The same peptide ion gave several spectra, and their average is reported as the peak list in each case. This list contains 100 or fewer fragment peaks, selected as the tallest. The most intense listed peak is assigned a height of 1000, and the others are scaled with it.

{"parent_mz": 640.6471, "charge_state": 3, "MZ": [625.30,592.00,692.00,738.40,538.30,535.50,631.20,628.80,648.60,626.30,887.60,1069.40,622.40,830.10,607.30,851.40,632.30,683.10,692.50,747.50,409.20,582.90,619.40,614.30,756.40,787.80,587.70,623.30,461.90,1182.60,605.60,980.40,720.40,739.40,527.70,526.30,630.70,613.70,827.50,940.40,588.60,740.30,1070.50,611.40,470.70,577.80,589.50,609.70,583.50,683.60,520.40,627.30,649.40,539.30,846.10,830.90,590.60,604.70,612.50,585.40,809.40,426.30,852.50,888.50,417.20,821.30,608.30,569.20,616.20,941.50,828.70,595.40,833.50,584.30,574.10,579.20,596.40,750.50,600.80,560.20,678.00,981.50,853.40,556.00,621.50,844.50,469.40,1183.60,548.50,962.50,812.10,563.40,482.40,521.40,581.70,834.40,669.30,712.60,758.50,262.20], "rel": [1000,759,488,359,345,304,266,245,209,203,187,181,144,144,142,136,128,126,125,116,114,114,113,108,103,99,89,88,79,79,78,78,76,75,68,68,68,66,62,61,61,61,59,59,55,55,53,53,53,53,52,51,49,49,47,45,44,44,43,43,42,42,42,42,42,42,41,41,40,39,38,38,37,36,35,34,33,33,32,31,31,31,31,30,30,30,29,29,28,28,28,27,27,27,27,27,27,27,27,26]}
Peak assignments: 262.20 -> y2, 409.20 -> y3, 535.50 -> b9^2, 538.30 -> y4, 539.30 -> y4 M+1, 582.90 -> b10-18^2, 592.00 -> b10^2, 607.30 -> y5-18, 611.40 -> b5, 625.30 -> y5, 626.30 -> y5 M+1, 648.60 -> b11^2, 683.10 -> b12-18^2, 692.00 -> b12^2, 738.40 -> y6, 739.40 -> y6 M+1, 747.50 -> b13-18^2, 756.40 -> b13^2, 809.40 -> b7-18, 827.50 -> b7, 830.10 -> b14^2, 851.40 -> y7, 852.50 -> y7 M+1, 887.60 -> b15^2, 980.40 -> y8, 981.50 -> y8 M+1, 1069.40 -> b9, 1070.50 -> b9 M+1, 1182.60 -> b10, 1183.60 -> b10 M+1
Best hit: DRPIEESLEILSEM[+15.9949]DK, probability 99%
Mods: oxidation on M14 | Molecular formula: C80H134N20O32S | Explained intensity: 59% | Bonds covered: 10 of 15 | From protein: Probable glutamate--tRNA ligase, cytoplasmic (gus1, O13775) | Residues: 322-337 | Organism: Schizosaccharomyces pombe

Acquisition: Origin (species): Schizosaccharomyces pombe. Precursor fragmentation: CID. Expect fragment mass errors of up to 0.5 m/z.